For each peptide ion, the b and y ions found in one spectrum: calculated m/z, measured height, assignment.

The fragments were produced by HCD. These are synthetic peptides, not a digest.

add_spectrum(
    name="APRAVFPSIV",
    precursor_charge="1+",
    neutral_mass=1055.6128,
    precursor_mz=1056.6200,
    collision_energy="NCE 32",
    peaks={
    169.097: (75, "b2"),
    325.198: (100, "b3"),
    415.255: (67, "y4"),
    495.304: (50, "b5"),
    562.324: (50, "y5"),
    642.372: (83, "b6"),
    826.457: (54, "b8"),
    888.530: (62, "y8"),
    939.541: (54, "b9"),
    985.583: (46, "y9")
}
)

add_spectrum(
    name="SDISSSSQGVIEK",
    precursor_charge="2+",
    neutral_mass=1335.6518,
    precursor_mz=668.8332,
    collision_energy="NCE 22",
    peaks={
    147.113: (6, "y1"),
    203.066: (10, "b2"),
    276.155: (15, "y2"),
    316.150: (33, "b3"),
    389.239: (29, "y3"),
    403.182: (31, "b4"),
    467.746: (3, "y9^2+"),
    490.214: (10, "b5"),
    511.262: (6, "y10^2+"),
    545.329: (14, "y5"),
    567.804: (55, "y11^2+"),
    577.246: (3, "b6"),
    625.317: (2, "y12^2+"),
    664.278: (4, "b7"),
    673.388: (8, "y6"),
    760.420: (29, "y7"),
    792.337: (3, "b8"),
    847.452: (45, "y8"),
    849.358: (2, "b9"),
    934.484: (64, "y9"),
    948.427: (14, "b10"),
    1021.516: (100, "y10"),
    1061.511: (8, "b11"),
    1134.600: (7, "y11"),
    1190.554: (3, "b12")
}
)

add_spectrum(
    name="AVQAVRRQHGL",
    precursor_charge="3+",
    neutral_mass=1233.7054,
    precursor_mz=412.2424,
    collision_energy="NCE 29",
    peaks={
    433.259: (2, "y7^2+"),
    468.778: (19, "y8^2+"),
    469.277: (9, "b5"),
    523.802: (2, "b9^2+"),
    582.341: (100, "y10^2+")
}
)

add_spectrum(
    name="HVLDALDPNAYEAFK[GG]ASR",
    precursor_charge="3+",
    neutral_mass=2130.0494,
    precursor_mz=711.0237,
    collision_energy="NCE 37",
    peaks={
    175.119: (13, "y1"),
    237.135: (46, "b2"),
    262.151: (10, "y2"),
    325.187: (2, "b6^2+"),
    333.188: (21, "y3"),
    350.219: (9, "b3"),
    361.701: (3, "y5^2+"),
    382.701: (2, "b7^2+"),
    397.219: (1, "y6^2+"),
    431.227: (4, "b8^2+"),
    465.246: (16, "b4"),
    488.248: (3, "b9^2+"),
    523.767: (9, "b10^2+"),
    536.283: (37, "b5"),
    575.326: (21, "y4"),
    605.299: (1, "b11^2+"),
    649.367: (25, "b6"),
    684.339: (2, "y11^2+"),
    722.394: (34, "y5"),
    764.394: (100, "b7"),
    793.432: (60, "y6"),
    861.446: (2, "b8"),
    922.474: (57, "y7"),
    975.489: (8, "b9"),
    1046.526: (9, "b10"),
    1085.537: (39, "y8"),
    1156.575: (18, "y9"),
    1209.590: (1, "b11"),
    1270.617: (8, "y10"),
    1367.670: (9, "y11"),
    1482.697: (2, "y12")
}
)

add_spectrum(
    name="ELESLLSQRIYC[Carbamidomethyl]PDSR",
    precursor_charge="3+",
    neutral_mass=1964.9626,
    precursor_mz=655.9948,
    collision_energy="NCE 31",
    peaks={
    175.119: (12, "y1"),
    243.134: (16, "b2"),
    262.151: (66, "y2"),
    317.634: (1, "y5^2+"),
    474.231: (8, "y4"),
    533.759: (7, "y8^2+"),
    597.788: (11, "y9^2+"),
    634.261: (8, "y5"),
    641.304: (75, "y10^2+"),
    697.846: (100, "y11^2+"),
    754.388: (33, "y12^2+"),
    797.325: (8, "y6"),
    797.904: (68, "y13^2+"),
    862.425: (83, "y14^2+"),
    910.409: (2, "y7"),
    918.967: (5, "y15^2+")
}
)